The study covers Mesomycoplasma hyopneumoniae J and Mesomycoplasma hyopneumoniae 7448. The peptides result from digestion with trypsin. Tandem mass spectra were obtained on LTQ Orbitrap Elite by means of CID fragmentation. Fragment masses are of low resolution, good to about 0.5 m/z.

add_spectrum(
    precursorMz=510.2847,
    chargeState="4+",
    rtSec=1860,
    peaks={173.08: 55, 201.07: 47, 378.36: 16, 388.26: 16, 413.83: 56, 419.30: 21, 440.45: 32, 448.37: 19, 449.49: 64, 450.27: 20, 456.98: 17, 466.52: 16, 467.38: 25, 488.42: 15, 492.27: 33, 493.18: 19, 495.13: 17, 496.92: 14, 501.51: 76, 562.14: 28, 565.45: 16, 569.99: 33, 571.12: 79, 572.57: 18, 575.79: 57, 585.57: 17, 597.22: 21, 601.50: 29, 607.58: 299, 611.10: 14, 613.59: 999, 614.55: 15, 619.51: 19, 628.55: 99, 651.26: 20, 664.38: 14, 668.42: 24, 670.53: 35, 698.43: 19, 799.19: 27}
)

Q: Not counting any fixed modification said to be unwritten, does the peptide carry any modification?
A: None.

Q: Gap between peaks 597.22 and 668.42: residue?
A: Spacing 71.20 -> alanine (A), residue mass 71.04.

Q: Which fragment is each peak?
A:
* 597.22 = y5
* 668.42 = y6
* 449.49 = y9^2
* 628.55 = y12^2
* 799.19 = y15^2
* 575.79 = y16^3
* 613.59 = y17^3
* 201.07 = b2
* 670.53 = b6
* 492.27 = y4-18
* 173.08 = a2

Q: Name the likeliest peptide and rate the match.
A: SLIKLDIDDQAGTASIHLK (99%)

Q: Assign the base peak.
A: m/z 613.59 corresponds to y17^3, i.e. the last 17 residues (IKLDIDDQAGTASIHLK), charge 3+.

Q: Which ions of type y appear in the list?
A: y5, y6, y9, y12, y15, y16 and y17.

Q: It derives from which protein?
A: Putative p76 membrane protein (MHJ_0494, Q4A9J1, Mesomycoplasma hyopneumoniae), residues 384 to 402.